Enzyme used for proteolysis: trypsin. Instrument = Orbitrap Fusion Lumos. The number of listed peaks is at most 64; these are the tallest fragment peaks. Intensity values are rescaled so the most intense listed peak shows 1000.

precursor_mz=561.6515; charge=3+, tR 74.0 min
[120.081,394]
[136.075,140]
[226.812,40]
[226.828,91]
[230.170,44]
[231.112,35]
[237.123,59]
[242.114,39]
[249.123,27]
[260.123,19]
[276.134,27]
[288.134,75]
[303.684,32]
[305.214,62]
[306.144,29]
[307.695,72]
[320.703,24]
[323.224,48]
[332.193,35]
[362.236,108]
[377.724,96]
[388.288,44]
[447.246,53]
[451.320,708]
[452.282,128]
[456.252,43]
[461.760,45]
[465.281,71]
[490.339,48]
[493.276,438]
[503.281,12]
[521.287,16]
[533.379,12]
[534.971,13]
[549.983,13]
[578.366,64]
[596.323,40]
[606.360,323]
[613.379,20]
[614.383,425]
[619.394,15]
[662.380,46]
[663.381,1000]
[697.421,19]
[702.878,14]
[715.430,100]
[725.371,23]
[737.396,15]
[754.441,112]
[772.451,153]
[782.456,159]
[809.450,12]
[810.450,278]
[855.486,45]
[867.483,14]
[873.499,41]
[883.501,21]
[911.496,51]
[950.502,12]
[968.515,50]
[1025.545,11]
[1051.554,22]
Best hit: [+304.2071]-GMLGFTGTYK[+304.2071]
Chance of being right: 99%
Not ruled out: none close
Modifications: a TMTpro tag on the N-terminus and a TMTpro tag on K10; Monoisotopic mass: 1681.9359 Da; Precursor mass error: -1.9 ppm; Cleavages seen: 9 of 9; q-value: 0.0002; Measured neutral mass: 1681.933 Da
Fragment ions:
ion	m/z
F immonium	120.081
Y immonium	136.075
int FT-H2O	231.112
int TGT-H2O	242.114
int FT	249.123
int TGT	260.123
int GFT-H2O	288.134
intact tag	305.214
int GFT	306.144
y(2)²⁺	307.695
b(1)	362.236
y(4)-H2O²⁺	377.724
y(1)	451.320
a(2)	465.281
b(2)	493.276
a(3)	578.366
b(3)	606.360
y(2)	614.383
b(4)	663.381
y(3)-H2O	697.421
y(3)	715.430
y(4)-H2O	754.441
y(4)	772.451
a(5)	782.456
b(5)	810.450
y(5)-H2O	855.486
y(5)	873.499
a(6)	883.501
b(6)	911.496
b(7)-H2O	950.502
b(7)	968.515
b(8)-H2O	1051.554